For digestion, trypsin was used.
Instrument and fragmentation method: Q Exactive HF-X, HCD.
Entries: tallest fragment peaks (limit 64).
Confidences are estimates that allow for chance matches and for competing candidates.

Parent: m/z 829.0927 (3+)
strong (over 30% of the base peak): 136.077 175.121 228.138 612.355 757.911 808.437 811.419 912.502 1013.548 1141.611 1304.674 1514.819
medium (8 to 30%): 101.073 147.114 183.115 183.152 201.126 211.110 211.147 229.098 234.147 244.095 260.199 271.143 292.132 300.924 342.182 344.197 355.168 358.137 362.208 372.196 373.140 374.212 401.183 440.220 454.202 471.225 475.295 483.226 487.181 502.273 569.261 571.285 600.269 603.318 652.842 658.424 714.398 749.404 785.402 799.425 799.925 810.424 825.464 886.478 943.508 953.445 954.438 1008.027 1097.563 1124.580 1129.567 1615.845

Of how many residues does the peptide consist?
Number of residues: 22.

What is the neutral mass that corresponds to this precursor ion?
It is 2484.256 Da, since (m/z − 1.00728) × 3 gives that value.

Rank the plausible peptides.
INNEENGVTPLYQTSNVHLQSK [99%]

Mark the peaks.
101.073  imm Q
136.077  imm Y
147.114  y1
183.115  internal VT-18
183.152  internal PL-28
201.126  internal VT
211.110  b2-17
211.147  internal PL
228.138  b2
229.098  internal NN
234.147  y2
244.095  internal NE
271.143  internal NGV
292.132  internal YQ
342.182  b3
344.197  y3-18
362.208  y3
372.196  internal NGVT
373.140  internal NEE
374.212  internal PLY
454.202  b4-17
471.225  b4
475.295  y4
502.273  internal PLYQ
600.269  b5
603.318  internal PLYQT
612.355  y5
652.842  y11^2
749.404  y13-17^2
757.911  y13^2
799.425  y14-18^2
799.925  y14-17^2
808.437  y14^2
825.464  y7
886.478  y16^2
912.502  y8
943.508  y17^2
953.445  b9-18
954.438  b9-17
1008.027  y18^2
1013.548  y9
1124.580  y10-17
1129.567  y20^2
1141.611  y10
1304.674  y11
1514.819  y13

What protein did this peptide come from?
Peptide ABC transporter substrate-binding protein (KII88_08875, A0AB35G295, Leuconostoc gelidum), residues 492 to 513; the same sequence is also encoded elsewhere (other genes: 2).

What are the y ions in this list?
y1, y2, y3, y4, y5, y7, y8, y9, y10, y11, y13, y14, y16, y17, y18 and y20.

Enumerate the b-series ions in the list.
b2, b3, b4 and b5.

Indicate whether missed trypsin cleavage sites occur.
Missed cleavages: none.